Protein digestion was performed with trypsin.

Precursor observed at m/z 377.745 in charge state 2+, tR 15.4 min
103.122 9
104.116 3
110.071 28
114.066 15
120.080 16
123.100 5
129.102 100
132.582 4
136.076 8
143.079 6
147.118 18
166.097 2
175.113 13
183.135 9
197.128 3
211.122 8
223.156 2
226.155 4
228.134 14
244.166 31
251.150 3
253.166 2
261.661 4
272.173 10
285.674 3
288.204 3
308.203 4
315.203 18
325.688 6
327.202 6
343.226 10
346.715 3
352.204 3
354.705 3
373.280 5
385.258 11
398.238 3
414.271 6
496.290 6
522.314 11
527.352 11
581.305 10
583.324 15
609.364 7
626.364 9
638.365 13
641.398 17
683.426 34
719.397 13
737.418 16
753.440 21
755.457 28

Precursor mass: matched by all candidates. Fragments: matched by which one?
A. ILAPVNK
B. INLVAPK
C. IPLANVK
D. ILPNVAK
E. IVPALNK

B, i.e. INLVAPK.

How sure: 0.98
Ion assignments:
ion	m/z
y1-H2O	129.102
y2	244.166
y3	315.203
y6	641.398
b2	228.134
y5	527.352
y4	414.271
y2-H2O	226.155